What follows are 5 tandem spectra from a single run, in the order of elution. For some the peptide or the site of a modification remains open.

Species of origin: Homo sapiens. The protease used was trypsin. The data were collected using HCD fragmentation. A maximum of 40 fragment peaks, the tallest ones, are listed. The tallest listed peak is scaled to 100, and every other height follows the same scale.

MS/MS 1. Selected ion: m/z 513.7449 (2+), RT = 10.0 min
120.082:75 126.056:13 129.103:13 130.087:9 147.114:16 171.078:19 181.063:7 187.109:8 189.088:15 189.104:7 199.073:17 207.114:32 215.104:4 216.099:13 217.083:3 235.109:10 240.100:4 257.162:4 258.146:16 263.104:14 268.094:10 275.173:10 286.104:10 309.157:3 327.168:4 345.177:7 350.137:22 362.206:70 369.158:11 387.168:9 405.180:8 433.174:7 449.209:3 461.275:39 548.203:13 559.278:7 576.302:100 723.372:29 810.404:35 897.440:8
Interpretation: ESSFDVSQK
Assignment confidence: 99%
Fragment assignments:
147.11	y1
275.17	y2
362.21	y3
461.28	y4
576.30	y5
723.37	y6
810.40	y7
897.44	y8
217.08	b2
129.10	y1-H2O
130.09	y1-NH3
257.16	y2-H2O
258.15	y2-NH3
345.18	y3-NH3
559.28	y5-NH3
199.07	b2-H2O
286.10	b3-H2O
433.17	b4-H2O
548.20	b5-H2O
189.09	a2
187.11	internal VS
207.11	internal SF-CO
215.10	internal DV
216.10	internal SQ
235.11	internal SF
263.10	internal FD
350.14	internal SFD
449.21	internal SFDV
120.08	imm. F

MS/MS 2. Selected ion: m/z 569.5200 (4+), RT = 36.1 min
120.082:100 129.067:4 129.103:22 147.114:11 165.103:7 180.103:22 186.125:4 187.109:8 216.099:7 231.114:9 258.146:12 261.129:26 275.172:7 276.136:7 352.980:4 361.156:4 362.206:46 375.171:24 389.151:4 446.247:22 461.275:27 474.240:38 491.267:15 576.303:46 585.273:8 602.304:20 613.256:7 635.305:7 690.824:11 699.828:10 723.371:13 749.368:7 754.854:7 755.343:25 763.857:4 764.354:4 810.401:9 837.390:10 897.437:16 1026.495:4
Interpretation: LM(+15.99)NVQFQEDKESSFDVSQK
Assignment confidence: 90%
Fragment assignments:
147.11	y1
275.17	y2
362.21	y3
461.28	y4
576.30	y5
723.37	y6
810.40	y7
897.44	y8
635.31	y11++
699.83	y12++
763.86	y13++
837.39	y14++
261.13	b2
375.17	b3
474.24	b4
602.30	b5
749.37	b6
129.10	y1-H2O
258.15	y2-NH3
690.82	y12-H2O++
754.85	y13-H2O++
755.34	y13-NH3++
585.27	b5-NH3
446.25	a4
187.11	internal VS
216.10	internal SQ
276.14	internal QF
361.16	internal M(+15.99)NV
120.08	imm. F
764.35	y13++ 13C

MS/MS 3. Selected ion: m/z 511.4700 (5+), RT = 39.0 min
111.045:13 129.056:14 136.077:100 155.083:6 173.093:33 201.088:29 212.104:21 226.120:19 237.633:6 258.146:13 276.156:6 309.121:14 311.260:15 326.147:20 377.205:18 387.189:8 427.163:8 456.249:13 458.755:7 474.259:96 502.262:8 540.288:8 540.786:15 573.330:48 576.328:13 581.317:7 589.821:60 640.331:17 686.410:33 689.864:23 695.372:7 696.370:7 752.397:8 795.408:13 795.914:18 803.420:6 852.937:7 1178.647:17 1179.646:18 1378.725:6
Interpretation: AEPQSKPQHIYVPNN(+0.98)YLVPTEK
Assignment confidence: 60%
Alternative assignments: AEPQSKPQHIYVPN(+0.98)NYLVPTEK (30%)
Positional isomers that this scan does not fully resolve.
Fragment assignments (top candidate):
276.16	y2
377.21	y3
474.26	y4
237.63	y4++
573.33	y5
686.41	y6
201.09	b2
502.26	b9++
640.33	b11++
1378.73	b12
689.86	b12++
795.41	b14++
852.94	b15++
258.15	y2-H2O
456.25	y4-H2O
173.09	a2
212.10	internal PN
226.12	internal PQ
136.08	imm. Y
795.91	b14++ 13C

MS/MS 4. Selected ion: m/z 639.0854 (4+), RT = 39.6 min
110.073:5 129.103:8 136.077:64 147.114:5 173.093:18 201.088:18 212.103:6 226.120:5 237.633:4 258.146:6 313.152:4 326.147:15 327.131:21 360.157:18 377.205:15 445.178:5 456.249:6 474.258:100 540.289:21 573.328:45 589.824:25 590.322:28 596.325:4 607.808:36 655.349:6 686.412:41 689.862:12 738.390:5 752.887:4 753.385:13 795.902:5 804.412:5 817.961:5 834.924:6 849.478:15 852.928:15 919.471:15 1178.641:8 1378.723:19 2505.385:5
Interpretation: AEPQSKPQHIYVPN(+0.98)NYLVPTEK
Assignment confidence: 70%
Alternative assignments: AEPQSKPQHIYVPNN(+0.98)YLVPTEK (20%)
Positional isomers that this scan does not fully resolve.
Fragment assignments (top candidate):
147.11	y1
377.21	y3
474.26	y4
237.63	y4++
573.33	y5
686.41	y6
849.48	y7
201.09	b2
1378.72	b12
689.86	b12++
795.90	b14++
852.93	b15++
129.10	y1-H2O
258.15	y2-H2O
456.25	y4-H2O
173.09	a2
226.12	internal PQ
313.15	internal PQS
327.13	internal PN(+0.98)N
110.07	imm. H
136.08	imm. Y

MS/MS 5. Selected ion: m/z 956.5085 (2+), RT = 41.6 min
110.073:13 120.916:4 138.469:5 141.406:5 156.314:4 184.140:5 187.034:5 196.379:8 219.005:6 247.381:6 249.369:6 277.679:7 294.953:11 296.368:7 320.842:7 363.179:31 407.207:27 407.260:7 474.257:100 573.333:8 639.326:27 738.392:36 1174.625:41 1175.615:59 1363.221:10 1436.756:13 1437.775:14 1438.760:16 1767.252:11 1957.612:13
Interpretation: PQHIYVPNNYLVPTEK
Assignment confidence: 90%
Fragment assignments:
474.26	y4
573.33	y5
1174.63	y10
1436.76	y12
363.18	b3
639.33	b5
738.39	b6
1438.76	b12
110.07	imm. H